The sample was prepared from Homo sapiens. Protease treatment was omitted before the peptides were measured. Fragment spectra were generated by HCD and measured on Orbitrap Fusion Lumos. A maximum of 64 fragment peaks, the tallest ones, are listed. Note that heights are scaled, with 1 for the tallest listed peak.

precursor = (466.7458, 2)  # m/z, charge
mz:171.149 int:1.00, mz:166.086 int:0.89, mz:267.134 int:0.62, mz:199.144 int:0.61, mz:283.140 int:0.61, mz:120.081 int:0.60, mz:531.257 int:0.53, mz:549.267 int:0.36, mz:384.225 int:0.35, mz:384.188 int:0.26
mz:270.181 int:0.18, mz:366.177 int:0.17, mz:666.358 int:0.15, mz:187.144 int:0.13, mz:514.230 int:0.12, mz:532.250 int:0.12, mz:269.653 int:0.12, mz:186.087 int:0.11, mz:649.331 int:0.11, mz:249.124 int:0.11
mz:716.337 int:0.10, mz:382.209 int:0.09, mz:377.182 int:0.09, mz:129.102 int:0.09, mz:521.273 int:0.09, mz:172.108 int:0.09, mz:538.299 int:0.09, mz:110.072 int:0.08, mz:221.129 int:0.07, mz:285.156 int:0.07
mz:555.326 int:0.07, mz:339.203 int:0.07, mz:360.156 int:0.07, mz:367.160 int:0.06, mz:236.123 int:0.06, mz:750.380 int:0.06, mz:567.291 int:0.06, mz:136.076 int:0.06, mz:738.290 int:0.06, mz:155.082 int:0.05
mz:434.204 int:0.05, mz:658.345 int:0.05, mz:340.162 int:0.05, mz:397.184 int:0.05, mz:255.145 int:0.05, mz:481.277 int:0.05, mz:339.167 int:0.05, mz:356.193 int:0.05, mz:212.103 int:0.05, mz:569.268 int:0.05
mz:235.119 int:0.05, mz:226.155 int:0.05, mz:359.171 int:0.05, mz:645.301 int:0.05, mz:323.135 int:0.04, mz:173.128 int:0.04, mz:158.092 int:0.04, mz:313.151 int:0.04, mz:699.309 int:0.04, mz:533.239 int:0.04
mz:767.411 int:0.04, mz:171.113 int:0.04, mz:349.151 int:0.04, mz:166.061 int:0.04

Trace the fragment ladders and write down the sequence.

The uncharged mass of the precursor at m/z 466.7458 (2+) is 931.477 Da.

y series, C-terminal residue first, counted from water plus a proton (19.018):
y1 166.086: +147.068 = F
y2 267.134: +101.048 = T
y? 549.267: +282.133 = a stretch that the mass alone does not identify
Gap from the last y ion to MH+: 383.22 = a stretch that the mass alone does not identify

b series from the N-terminal end, starting value H+ (1.007):
b2 199.144: +198.137 = perhaps V + V
b3 270.181: +71.037 = A
b4 384.225: +114.044 = N
b5 481.277: +97.052 = P
b6 538.299: +57.022 = G
b7 666.358: +128.059 = Q
b8 767.411: +101.053 = T
Delta mass, final b ion to full peptide (MH+ minus water): 147.06 = F

Together the steps give [gap 198.137]ANPGQTF, with each open stretch written as its mass.

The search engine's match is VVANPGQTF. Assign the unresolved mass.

Gap 198.137 -> VV (198.137)
Calculated mass 931.476 Da; observed 931.477 Da.

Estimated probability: 0.99
Interpreted peaks: a2 (171.15); y1 (166.09); y2 (267.13); b2 (199.14); internal-ANP (283.14); F immonium (120.08); y5-H2O (531.26); y5 (549.27); b4 (384.23); internal-PGQT (384.19); b3 (270.18); b7 (666.36); internal-AN (186.09); b7-NH3 (649.33); y2-H2O (249.12); y7-H2O (716.34); internal-VANP (382.21); y3-H2O (377.18); b6-NH3 (521.27); b6 (538.30); internal-VAN (285.16); b8-NH3 (750.38); internal-PG (155.08); y4-H2O (434.20); internal-ANPG (340.16); internal-NPGQ (397.18); b5 (481.28); internal-NP (212.10); y6-H2O (645.30); internal-AN-CO (158.09); b8 (767.41); internal-VA (171.11)